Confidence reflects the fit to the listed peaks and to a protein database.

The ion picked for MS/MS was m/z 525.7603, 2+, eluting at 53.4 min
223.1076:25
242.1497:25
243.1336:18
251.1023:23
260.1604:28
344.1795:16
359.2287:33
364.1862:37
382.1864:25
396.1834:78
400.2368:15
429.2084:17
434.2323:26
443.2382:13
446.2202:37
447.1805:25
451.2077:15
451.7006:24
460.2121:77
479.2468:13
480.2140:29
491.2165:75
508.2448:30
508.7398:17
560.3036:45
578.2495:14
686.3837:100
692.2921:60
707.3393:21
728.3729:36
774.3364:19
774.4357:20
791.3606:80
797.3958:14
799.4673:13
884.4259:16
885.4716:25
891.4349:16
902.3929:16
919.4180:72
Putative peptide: TEIM[Oxidation]SNVQL 0.99
Modifications: oxidation on M4; Chemical formula: C43H75N11O17S; Precursor mass error: -0.3 ppm; Explained intensity: 44%; Backbone bonds with an ion: 6 of 8; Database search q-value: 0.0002; From protein: 26S proteasome non-ATPase regulatory subunit 2 (PSMD2, Q13200); Protein's organism: Homo sapiens; Precursor neutral mass: 1049.506 Da
Interpreted peaks:
242.1497  y2-H2O
243.1336  y2-NH3
260.1604  y2
344.1795  b3
359.2287  y3
429.2084  internal-SNVQ
491.2165  b4
560.3036  y5
578.2495  b5
692.2921  b6
707.3393  y6
774.3364  b7-NH3
791.3606  b7
885.4716  y8-CH4SO
902.3929  b8-NH3
919.4180  b8

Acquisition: Organism: Homo sapiens. Experimental condition: material: brain tumor tissue; clinical group: medulloblastoma; extract: HLA class I immunoprecipitation (W6/32). The analysis was done without digesting the sample with a protease. Spectra from Orbitrap Fusion Lumos, fragmentation method CID.